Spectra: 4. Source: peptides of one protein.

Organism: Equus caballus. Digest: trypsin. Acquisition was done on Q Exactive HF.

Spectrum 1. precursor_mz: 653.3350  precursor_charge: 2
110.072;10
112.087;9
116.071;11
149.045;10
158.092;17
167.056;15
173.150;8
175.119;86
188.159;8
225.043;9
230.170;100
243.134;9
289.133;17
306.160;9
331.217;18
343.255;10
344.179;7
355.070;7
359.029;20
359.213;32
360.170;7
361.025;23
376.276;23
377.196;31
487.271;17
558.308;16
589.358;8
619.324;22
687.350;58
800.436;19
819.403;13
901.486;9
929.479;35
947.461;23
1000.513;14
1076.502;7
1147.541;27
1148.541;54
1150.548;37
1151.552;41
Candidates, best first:
* [TMT6plex]-EQAELEAMR (99%)
Peak assignments:
110.072;10 unassigned
112.087;9 imm R-NH3
116.071;11 unassigned
149.045;10 unassigned
158.092;17 y1-NH3
167.056;15 unassigned
173.150;8 unassigned
175.119;86 y1
188.159;8 unassigned
225.043;9 unassigned
230.170;100 cleaved tag
243.134;9 int EL
289.133;17 y2-NH3
306.160;9 y2
331.217;18 a1
343.255;10 unassigned
344.179;7 unassigned
355.070;7 unassigned
359.029;20 unassigned
359.213;32 b1
360.170;7 y3-NH3
361.025;23 unassigned
376.276;23 unassigned
377.196;31 y3
487.271;17 b2
558.308;16 b3
589.358;8 unassigned
619.324;22 y5
687.350;58 b4
800.436;19 b5
819.403;13 y7
901.486;9 a6
929.479;35 b6
947.461;23 y8
1000.513;14 b7
1076.502;7 unassigned
1147.541;27 unassigned
1148.541;54 unassigned
1150.548;37 unassigned
1151.552;41 unassigned

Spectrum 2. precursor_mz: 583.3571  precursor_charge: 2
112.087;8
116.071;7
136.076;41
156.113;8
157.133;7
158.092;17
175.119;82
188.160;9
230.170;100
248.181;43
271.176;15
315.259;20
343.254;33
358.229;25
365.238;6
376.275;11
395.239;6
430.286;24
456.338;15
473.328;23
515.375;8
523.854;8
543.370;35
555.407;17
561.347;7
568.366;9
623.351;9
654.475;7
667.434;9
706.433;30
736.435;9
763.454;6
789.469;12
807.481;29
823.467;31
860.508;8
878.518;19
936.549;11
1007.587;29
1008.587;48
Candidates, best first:
* [TMT6plex]-LSIYTALR (99%)
Peak assignments:
112.087;8 imm R-NH3
116.071;7 unassigned
136.076;41 imm Y
156.113;8 unassigned
157.133;7 unassigned
158.092;17 y1-NH3
175.119;82 y1
188.160;9 unassigned
230.170;100 cleaved tag
248.181;43 unassigned
271.176;15 y2-NH3
315.259;20 a1
343.254;33 b1
358.229;25 unassigned
365.238;6 unassigned
376.275;11 unassigned
395.239;6 unassigned
430.286;24 b2
456.338;15 unassigned
473.328;23 unassigned
515.375;8 a3
523.854;8 unassigned
543.370;35 b3
555.407;17 unassigned
561.347;7 unassigned
568.366;9 unassigned
623.351;9 y5
654.475;7 unassigned
667.434;9 unassigned
706.433;30 b4
736.435;9 y6
763.454;6 unassigned
789.469;12 b5-H2O
807.481;29 b5
823.467;31 y7
860.508;8 b6-H2O
878.518;19 b6
936.549;11 unassigned
1007.587;29 unassigned
1008.587;48 unassigned

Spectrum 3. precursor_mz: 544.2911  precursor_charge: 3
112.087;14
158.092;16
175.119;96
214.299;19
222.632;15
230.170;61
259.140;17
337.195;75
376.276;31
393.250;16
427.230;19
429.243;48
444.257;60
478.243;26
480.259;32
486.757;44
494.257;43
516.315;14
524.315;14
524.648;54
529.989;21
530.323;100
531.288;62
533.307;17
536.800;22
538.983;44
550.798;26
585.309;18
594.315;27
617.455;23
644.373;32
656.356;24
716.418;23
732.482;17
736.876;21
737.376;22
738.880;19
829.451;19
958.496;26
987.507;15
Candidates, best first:
* [TMT6plex]-ARTDEGQLSPATR (99%)
Peak assignments:
112.087;14 imm R-NH3
158.092;16 y1-NH3
175.119;96 y1
214.299;19 unassigned
222.632;15 y4++
230.170;61 cleaved tag
259.140;17 y2-NH3
337.195;75 b4++
376.276;31 unassigned
393.250;16 unassigned
427.230;19 y4-NH3
429.243;48 unassigned
444.257;60 y4
478.243;26 unassigned
480.259;32 unassigned
486.757;44 unassigned
494.257;43 b7++
516.315;14 unassigned
524.315;14 unassigned
524.648;54 unassigned
529.989;21 unassigned
530.323;100 unassigned
531.288;62 y5
533.307;17 unassigned
536.800;22 unassigned
538.983;44 unassigned
550.798;26 b8++
585.309;18 b9-H2O++
594.315;27 b9++
617.455;23 unassigned
644.373;32 y6
656.356;24 b4-NH3
716.418;23 unassigned
732.482;17 unassigned
736.876;21 unassigned
737.376;22 unassigned
738.880;19 unassigned
829.451;19 y8
958.496;26 y9
987.507;15 b7

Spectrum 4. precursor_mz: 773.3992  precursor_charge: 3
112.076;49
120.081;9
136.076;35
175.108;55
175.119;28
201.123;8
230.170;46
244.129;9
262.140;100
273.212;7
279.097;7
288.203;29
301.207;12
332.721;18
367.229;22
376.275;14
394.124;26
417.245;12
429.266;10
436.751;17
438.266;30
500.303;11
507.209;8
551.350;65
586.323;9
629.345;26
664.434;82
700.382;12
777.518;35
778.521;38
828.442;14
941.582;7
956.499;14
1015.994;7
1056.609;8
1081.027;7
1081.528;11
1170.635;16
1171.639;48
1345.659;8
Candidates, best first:
* [TMT6plex]-AQAEAQQPMFDALRDELR (99%)
Peak assignments:
112.076;49 unassigned
120.081;9 imm F
136.076;35 unassigned
175.108;55 unassigned
175.119;28 y1
201.123;8 unassigned
230.170;46 cleaved tag
244.129;9 unassigned
262.140;100 unassigned
273.212;7 a1
279.097;7 unassigned
288.203;29 y2
301.207;12 b1
332.721;18 unassigned
367.229;22 unassigned
376.275;14 unassigned
394.124;26 unassigned
417.245;12 y3
429.266;10 b2
436.751;17 y7++
438.266;30 unassigned
500.303;11 b3
507.209;8 unassigned
551.350;65 unassigned
586.323;9 unassigned
629.345;26 b4
664.434;82 unassigned
700.382;12 b5
777.518;35 unassigned
778.521;38 unassigned
828.442;14 b6
941.582;7 unassigned
956.499;14 b7
1015.994;7 b16++
1056.609;8 unassigned
1081.027;7 unassigned
1081.528;11 unassigned
1170.635;16 unassigned
1171.639;48 unassigned
1345.659;8 y11-NH3

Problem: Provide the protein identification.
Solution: Plectin (PLEC, A0A9L0RSR0).